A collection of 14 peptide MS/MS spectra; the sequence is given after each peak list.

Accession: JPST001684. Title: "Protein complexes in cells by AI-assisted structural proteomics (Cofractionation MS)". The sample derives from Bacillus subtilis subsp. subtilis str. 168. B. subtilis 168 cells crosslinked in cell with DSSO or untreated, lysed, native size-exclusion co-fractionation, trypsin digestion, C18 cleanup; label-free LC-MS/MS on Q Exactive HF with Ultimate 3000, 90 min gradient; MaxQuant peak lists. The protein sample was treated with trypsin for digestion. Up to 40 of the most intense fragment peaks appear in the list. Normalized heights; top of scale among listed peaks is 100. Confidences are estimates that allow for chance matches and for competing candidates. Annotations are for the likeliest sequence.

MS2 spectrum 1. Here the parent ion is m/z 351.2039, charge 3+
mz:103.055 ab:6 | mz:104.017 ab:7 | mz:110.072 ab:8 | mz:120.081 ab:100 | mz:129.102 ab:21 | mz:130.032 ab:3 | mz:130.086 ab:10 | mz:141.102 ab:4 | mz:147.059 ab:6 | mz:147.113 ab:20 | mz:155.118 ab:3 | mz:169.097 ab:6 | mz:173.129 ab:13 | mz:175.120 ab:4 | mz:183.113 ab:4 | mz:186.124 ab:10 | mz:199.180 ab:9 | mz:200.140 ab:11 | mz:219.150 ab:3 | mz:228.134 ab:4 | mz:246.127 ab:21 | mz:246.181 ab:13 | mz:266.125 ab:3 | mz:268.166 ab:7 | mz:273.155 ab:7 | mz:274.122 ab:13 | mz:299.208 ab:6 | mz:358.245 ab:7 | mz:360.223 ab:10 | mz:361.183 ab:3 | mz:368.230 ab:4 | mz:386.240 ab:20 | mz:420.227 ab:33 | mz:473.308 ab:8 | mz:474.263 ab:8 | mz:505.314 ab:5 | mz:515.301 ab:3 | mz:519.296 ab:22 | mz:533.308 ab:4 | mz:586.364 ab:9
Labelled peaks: 147.113 is y1, 246.181 is y2, 420.227 is y3, 519.296 is y4, 186.124 is b2, 273.155 is b3, 386.240 is b4, 533.308 is b5, 129.102 is y1-H2O, 130.086 is y1-NH3, 169.097 is b2-NH3, 368.230 is b4-H2O, 515.301 is b5-H2O, 358.245 is a4, 505.314 is a5, 246.127 is VC[+71.0371]-CO internal, 274.122 is VC[+71.0371] internal, 120.081 is Imm-F
Best candidate: KGSLFVC[+71.0371]VK 90%
From protein: UDP-N-acetylmuramoyl-L-alanyl-D-glutamate--2,6-diaminopimelate ligase (murE, Q03523)

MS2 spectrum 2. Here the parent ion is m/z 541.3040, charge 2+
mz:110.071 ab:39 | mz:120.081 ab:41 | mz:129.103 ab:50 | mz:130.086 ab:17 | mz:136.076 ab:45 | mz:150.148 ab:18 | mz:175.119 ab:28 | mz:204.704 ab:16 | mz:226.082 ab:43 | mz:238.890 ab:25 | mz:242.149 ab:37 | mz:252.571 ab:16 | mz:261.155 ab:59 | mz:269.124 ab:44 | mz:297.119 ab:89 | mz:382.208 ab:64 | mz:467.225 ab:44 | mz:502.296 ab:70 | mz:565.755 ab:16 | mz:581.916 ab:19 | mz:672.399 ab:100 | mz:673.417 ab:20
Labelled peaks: 261.155 is y2, 502.296 is y4, 672.399 is y6, 226.082 is b2, 297.119 is b3, 467.225 is b5, 129.103 is y1-H2O, 130.086 is y1-NH3, 269.124 is a3, 242.149 is LQ internal
Best candidate: (-17.03)-QNAIGILQNK 99%
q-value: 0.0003; From protein: Uncharacterized protein YqgB (yqgB, P54485)

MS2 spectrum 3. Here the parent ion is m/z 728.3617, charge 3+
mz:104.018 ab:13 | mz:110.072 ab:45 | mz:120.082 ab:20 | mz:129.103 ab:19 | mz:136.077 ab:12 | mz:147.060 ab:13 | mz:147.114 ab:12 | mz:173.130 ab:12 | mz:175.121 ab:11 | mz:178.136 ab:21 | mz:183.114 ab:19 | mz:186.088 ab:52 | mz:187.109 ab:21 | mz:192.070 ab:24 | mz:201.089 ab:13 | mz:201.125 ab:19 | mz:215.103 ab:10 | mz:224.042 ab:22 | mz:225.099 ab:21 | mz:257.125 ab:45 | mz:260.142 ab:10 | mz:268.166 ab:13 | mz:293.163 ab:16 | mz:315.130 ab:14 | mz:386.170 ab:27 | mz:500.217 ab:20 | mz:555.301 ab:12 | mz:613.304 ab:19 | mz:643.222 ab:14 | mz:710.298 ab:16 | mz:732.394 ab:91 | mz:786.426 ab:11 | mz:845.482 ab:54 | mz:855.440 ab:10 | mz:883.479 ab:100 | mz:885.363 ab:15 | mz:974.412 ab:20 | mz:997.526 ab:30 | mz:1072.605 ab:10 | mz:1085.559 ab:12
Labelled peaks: 175.121 is y1, 786.426 is y7, 883.479 is y8, 997.526 is y9, 855.440 is y16²⁺, 974.412 is b9, 885.363 is b8-H2O, 147.060 is a1, 260.142 is a2
Best candidate: C[+71.0371]LDAC[+71.0371]PTGALVNPGQLNAQR 90%
From protein: Epoxyqueuosine reductase (queG, P97030)

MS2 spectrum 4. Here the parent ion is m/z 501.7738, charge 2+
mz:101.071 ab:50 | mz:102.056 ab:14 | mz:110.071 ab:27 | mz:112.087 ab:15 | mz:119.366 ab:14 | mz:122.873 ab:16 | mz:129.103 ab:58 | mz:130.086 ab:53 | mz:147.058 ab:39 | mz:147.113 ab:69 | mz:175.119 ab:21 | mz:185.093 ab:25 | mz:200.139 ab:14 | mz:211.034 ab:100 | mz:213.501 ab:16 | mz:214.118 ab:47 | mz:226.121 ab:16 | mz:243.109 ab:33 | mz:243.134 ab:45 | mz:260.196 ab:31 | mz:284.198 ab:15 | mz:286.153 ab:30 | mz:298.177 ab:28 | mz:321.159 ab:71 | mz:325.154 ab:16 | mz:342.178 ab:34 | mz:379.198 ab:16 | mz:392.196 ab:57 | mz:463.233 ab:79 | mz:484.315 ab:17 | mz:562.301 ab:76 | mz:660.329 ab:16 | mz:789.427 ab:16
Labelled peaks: 147.113 is y1, 321.159 is y2, 392.196 is y3, 463.233 is y4, 562.301 is y5, 789.427 is y7, 214.118 is b2, 342.178 is b3, 129.103 is y1-H2O, 130.086 is y1-NH3, 325.154 is b3-NH3, 243.109 is NQ internal, 101.071 is Imm-Q
Best candidate: VNQVVAAC[+71.0371]K 90%
From protein: Uncharacterized aminotransferase YhxA (yhxA, P33189)

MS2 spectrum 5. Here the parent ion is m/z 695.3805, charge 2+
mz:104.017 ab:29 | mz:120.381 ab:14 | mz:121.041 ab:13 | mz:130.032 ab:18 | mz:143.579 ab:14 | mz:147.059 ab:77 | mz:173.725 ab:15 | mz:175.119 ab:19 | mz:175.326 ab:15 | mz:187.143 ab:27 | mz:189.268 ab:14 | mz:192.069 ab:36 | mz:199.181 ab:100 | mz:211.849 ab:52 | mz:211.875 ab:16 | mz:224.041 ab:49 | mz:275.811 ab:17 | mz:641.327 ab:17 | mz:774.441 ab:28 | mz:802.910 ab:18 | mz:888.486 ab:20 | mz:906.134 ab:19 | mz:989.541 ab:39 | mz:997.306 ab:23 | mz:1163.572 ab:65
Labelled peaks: 175.119 is y1, 774.441 is y7, 888.486 is y8, 989.541 is y9, 1163.572 is y10, 199.181 is a2
Best candidate: IIC[+71.0371]TNGTISQLR 90%

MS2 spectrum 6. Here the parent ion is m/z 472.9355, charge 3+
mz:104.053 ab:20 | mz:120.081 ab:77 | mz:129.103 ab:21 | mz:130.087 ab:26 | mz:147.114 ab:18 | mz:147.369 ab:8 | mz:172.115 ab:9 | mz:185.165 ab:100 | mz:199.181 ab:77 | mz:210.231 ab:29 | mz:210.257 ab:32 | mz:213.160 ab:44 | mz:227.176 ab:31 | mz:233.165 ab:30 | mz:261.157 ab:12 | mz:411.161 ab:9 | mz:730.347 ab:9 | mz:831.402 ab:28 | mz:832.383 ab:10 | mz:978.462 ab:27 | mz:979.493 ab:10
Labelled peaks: 147.114 is y1, 730.347 is y6, 831.402 is y7, 978.462 is y8, 227.176 is b2, 129.103 is y1-H2O, 130.087 is y1-NH3, 199.181 is a2, 185.165 is LV-CO internal, 213.160 is LV internal, 233.165 is LF-CO internal, 261.157 is LF internal, 104.053 is Imm-M, 120.081 is Imm-F
Best candidate: ILVLFTSHDMLK 90%
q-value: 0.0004; From protein: 3'-5' exonuclease DinG (dinG, P54394)

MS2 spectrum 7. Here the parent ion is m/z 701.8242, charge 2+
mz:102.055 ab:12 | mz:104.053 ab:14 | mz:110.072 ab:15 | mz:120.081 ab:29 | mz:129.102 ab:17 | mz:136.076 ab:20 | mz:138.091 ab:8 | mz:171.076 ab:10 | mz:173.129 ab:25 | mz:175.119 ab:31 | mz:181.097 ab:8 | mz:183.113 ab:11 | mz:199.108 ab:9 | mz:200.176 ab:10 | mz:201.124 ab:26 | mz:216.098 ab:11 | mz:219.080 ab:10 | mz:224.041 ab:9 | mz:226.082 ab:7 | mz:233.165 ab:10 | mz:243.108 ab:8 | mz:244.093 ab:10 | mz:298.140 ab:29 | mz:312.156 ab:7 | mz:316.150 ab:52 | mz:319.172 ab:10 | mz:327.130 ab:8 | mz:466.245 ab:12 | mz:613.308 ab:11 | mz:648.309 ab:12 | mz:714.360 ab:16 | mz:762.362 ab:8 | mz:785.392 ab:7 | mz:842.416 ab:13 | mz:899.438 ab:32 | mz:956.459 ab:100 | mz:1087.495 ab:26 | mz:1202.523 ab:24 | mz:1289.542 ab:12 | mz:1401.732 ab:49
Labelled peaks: 175.119 is y1, 319.172 is y3, 466.245 is y4, 613.308 is y5, 714.360 is y6, 785.392 is y7, 842.416 is y8, 899.438 is y9, 956.459 is y10, 1087.495 is y11, 1202.523 is y12, 1289.542 is y13, 201.124 is b2, 316.150 is b3, 183.113 is b2-H2O, 298.140 is b3-H2O, 173.129 is a2, 243.108 is GGGA internal, 104.053 is Imm-M, 120.081 is Imm-F
Best candidate: LSDMGGGATFFSGR 99%
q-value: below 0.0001; From protein: Probable oxidoreductase YoaE (yoaE, C0SP82)

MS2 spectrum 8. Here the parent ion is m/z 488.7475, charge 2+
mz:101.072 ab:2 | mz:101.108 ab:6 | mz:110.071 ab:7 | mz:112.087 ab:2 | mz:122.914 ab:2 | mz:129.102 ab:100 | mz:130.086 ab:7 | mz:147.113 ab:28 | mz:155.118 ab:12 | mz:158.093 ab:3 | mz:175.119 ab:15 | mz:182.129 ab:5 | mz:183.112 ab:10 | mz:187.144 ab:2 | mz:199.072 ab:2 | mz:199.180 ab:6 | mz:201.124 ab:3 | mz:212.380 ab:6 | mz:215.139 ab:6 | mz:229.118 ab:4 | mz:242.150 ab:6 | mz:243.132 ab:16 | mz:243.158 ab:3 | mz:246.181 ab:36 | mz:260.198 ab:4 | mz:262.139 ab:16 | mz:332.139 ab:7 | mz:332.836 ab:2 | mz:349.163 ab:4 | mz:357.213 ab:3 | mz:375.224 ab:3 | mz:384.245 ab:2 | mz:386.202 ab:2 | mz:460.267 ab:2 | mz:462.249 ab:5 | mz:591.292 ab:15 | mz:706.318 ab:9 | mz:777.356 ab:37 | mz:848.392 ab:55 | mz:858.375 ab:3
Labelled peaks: 175.119 is y1, 349.163 is y2, 462.249 is y3, 591.292 is y4, 706.318 is y5, 777.356 is y6, 848.392 is y7, 386.202 is b4, 158.093 is y1-NH3, 332.139 is y2-NH3, 182.129 is b2-H2O, 183.112 is b2-NH3, 101.108 is a1, 112.087 is Imm-R-NH3
Best candidate: KAADELC[+71.0371]R 90%
From protein: Probable ATP-dependent helicase YpvA (ypvA, P50831)

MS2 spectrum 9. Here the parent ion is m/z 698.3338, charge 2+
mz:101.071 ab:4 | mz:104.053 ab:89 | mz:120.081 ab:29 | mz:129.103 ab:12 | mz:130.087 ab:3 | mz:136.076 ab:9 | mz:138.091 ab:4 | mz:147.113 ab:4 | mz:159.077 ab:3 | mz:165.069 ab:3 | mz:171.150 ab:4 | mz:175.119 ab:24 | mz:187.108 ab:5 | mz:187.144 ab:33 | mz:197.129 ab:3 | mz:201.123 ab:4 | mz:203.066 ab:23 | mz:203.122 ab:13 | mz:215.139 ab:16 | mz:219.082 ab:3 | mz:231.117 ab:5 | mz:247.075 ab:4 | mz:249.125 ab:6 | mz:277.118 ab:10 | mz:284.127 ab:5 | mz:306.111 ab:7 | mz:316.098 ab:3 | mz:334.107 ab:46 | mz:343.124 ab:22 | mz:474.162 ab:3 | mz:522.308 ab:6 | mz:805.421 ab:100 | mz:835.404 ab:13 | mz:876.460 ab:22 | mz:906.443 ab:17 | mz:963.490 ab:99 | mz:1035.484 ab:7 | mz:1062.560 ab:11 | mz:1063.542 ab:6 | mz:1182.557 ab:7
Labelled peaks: 175.119 is y1, 522.308 is y4, 805.421 is y7, 876.460 is y8, 963.490 is y9, 1062.560 is y10, 203.066 is b2, 334.107 is b3, 316.098 is b3-H2O, 306.111 is a3, 159.077 is SA internal, 187.108 is VS internal, 201.123 is SI internal, 203.122 is MV-CO internal, 219.082 is DM-CO internal, 231.117 is MV internal, 247.075 is DM internal, 249.125 is EF-CO internal, 277.118 is EF internal, 104.053 is Imm-M, 120.081 is Imm-F
Best candidate: SDMVSAPGEFSIR 99%
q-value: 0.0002; From protein: Transcription-repair-coupling factor (mfd, P37474)

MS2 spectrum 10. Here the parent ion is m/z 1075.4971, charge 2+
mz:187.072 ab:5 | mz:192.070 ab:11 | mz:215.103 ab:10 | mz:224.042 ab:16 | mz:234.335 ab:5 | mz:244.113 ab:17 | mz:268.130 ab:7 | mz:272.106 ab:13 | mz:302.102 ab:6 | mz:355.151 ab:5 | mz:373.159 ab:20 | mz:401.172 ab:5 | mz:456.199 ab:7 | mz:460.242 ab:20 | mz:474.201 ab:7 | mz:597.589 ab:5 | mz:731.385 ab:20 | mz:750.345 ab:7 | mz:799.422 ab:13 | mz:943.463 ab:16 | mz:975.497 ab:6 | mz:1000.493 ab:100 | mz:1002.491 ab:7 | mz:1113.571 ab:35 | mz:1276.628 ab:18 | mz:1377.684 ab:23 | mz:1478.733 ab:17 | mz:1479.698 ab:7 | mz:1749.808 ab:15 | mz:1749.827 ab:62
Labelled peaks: 731.385 is y7, 943.463 is y9, 1000.493 is y10, 1113.571 is y11, 1276.628 is y12, 1377.684 is y13, 1478.733 is y14, 1749.827 is y16, 215.103 is b2, 401.172 is b4, 187.072 is GE internal, 244.113 is PC[+71.0371]-CO internal, 272.106 is PC[+71.0371] internal, 474.201 is PC[+71.0371]TT internal
Best candidate: VDGEPC[+71.0371]TTYIGPDGAGHYVK 90%
From protein: 6-phosphogluconate dehydrogenase, NADP(+)-dependent, decarboxylating (gndA, P80859)

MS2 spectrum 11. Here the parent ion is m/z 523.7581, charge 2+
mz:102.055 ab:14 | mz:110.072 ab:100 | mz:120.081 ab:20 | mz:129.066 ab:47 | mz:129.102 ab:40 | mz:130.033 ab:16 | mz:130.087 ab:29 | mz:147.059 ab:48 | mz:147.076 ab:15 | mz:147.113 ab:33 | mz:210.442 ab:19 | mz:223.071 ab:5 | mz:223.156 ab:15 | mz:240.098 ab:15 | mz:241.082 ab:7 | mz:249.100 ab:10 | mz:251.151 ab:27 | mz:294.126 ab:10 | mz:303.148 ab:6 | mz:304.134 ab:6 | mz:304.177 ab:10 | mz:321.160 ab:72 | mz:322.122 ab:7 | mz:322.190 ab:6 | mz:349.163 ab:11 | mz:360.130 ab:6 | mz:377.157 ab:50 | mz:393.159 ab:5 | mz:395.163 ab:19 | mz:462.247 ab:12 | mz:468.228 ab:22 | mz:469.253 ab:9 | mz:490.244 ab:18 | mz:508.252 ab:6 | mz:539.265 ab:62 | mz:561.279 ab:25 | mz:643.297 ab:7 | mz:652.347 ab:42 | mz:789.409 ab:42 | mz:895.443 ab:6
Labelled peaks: 147.113 is y1, 321.160 is y2, 468.228 is y3, 539.265 is y4, 652.347 is y5, 789.409 is y6, 508.252 is b4, 129.102 is y1-H2O, 130.087 is y1-NH3, 303.148 is y2-H2O, 304.134 is y2-NH3, 240.098 is b2-H2O, 241.082 is b2-NH3, 377.157 is b3-H2O, 490.244 is b4-H2O, 561.279 is b5-H2O, 102.055 is a1, 223.156 is HL-CO internal, 251.151 is HL internal, 294.126 is FC[+71.0371]-CO internal, 322.122 is FC[+71.0371] internal, 322.190 is HLA internal, 393.159 is AFC[+71.0371] internal, 110.072 is Imm-H, 120.081 is Imm-F
Best candidate: EQHLAFC[+71.0371]K 90%
From protein: tRNA uridine(34) hydroxylase (trhO, O31457)

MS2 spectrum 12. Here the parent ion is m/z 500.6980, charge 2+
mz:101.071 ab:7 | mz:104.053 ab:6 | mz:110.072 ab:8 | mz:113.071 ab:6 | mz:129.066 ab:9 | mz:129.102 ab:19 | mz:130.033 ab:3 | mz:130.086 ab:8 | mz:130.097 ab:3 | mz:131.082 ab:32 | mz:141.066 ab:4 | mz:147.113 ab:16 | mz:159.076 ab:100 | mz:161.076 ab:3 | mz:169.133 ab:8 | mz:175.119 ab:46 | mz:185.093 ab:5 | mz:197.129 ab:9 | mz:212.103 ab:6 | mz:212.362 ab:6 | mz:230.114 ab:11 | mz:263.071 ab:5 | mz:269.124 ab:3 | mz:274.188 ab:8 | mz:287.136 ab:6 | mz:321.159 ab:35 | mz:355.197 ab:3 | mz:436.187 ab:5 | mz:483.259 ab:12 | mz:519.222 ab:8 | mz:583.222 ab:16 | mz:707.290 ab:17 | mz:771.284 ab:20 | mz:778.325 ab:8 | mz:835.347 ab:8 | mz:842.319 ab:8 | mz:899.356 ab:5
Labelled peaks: 147.113 is y1, 321.159 is y2, 436.187 is y3, 583.222 is y4, 771.284 is y6, 842.319 is y7, 159.076 is b2, 230.114 is b3, 287.136 is b4, 129.102 is y1-H2O, 130.086 is y1-NH3, 519.222 is y4-CH4SO, 707.290 is y6-CH4SO, 778.325 is y7-CH4SO, 835.347 is y8-CH4SO, 141.066 is b2-H2O, 212.103 is b3-H2O, 269.124 is b4-H2O, 131.082 is a2, 101.071 is GA-CO internal, 129.066 is GA internal, 263.071 is M[+15.9949]D internal, 104.053 is Imm-M
Best candidate: TGAGMM[+15.9949]DC[+71.0371]K 85%
From protein: Elongation factor Ts (tsf, P80700)

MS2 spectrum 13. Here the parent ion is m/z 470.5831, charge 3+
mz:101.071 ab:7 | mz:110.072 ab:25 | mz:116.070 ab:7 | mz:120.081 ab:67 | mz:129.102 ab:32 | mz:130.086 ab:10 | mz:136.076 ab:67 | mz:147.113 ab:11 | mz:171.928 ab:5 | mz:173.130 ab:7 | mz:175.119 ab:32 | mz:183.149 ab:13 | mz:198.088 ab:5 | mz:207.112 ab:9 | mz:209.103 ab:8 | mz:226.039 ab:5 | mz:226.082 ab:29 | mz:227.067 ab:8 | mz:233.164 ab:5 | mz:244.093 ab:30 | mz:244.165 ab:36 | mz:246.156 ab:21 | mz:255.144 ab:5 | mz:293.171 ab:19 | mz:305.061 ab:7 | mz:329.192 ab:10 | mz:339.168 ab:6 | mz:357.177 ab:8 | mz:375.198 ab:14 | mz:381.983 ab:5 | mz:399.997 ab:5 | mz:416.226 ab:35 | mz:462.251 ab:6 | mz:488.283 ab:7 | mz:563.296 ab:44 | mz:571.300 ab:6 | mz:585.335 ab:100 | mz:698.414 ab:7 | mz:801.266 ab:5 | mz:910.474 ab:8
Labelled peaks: 175.119 is y1, 329.192 is y3, 416.226 is y4, 563.296 is y5, 910.474 is y8, 571.300 is b5, 255.144 is y2-NH3, 209.103 is HA internal, 110.072 is Imm-H, 120.081 is Imm-F, 136.076 is Imm-Y
Best candidate: KFSHAYLFSGPR 99%
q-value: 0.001; From protein: DNA polymerase III subunit tau (dnaX, P09122)

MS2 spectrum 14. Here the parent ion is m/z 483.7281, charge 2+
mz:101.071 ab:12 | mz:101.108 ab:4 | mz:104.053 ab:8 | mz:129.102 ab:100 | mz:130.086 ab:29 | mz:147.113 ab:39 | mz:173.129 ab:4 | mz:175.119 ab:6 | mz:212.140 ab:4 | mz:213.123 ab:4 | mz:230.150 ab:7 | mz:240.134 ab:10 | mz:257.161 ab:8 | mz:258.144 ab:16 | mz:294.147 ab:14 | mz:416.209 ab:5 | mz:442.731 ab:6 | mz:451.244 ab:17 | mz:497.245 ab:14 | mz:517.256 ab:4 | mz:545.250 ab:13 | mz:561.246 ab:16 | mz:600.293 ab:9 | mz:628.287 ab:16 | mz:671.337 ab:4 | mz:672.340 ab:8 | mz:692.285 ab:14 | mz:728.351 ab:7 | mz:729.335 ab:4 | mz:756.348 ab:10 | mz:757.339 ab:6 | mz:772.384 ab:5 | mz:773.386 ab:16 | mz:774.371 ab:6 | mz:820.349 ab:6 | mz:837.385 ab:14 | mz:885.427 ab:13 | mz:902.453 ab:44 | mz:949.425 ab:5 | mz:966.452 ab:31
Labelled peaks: 147.113 is y1, 416.209 is b4, 545.250 is b5, 692.285 is b6, 820.349 is b7, 129.102 is y1-H2O, 130.086 is y1-NH3, 257.161 is y2-H2O, 258.144 is y2-NH3, 628.287 is b6-CH4SO, 756.348 is b7-CH4SO, 517.256 is a5, 966.452 is prec, 101.071 is Imm-Q, 101.108 is Imm-K, 104.053 is Imm-M
Best candidate: RGMAEM(+15.99)QK 85% / RGM(+15.99)AEMQK 15%
Same sequence; the site is what is uncertain.
From protein: Pyridoxal 5'-phosphate synthase subunit PdxS (pdxS, P37527)